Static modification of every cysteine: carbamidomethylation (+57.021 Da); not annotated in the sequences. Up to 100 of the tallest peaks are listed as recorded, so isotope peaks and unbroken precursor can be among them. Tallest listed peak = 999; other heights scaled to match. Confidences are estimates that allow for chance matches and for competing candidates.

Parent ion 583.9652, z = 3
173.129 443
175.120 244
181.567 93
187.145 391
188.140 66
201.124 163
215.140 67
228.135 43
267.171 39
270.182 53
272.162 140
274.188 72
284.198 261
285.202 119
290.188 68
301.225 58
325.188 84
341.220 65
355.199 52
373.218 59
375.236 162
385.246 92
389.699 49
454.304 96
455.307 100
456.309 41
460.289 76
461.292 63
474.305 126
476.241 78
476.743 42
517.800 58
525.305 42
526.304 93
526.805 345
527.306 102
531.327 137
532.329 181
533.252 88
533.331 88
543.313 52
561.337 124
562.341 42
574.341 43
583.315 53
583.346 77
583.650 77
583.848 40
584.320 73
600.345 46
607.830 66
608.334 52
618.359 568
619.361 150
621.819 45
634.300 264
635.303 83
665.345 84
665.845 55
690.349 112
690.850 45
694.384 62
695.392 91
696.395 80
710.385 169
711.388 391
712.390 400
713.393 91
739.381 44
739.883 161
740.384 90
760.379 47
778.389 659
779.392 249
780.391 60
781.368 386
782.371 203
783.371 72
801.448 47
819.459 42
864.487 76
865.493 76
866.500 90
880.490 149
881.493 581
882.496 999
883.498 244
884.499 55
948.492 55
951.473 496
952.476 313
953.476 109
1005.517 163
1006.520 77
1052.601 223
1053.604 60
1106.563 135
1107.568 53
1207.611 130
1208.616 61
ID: no reliable match

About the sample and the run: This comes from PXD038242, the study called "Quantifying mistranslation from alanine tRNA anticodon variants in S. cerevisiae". The sample material stems from Saccharomyces cerevisiae. The digesting enzyme was trypsin. The spectra come from Orbitrap Eclipse, and fragmentation was by HCD.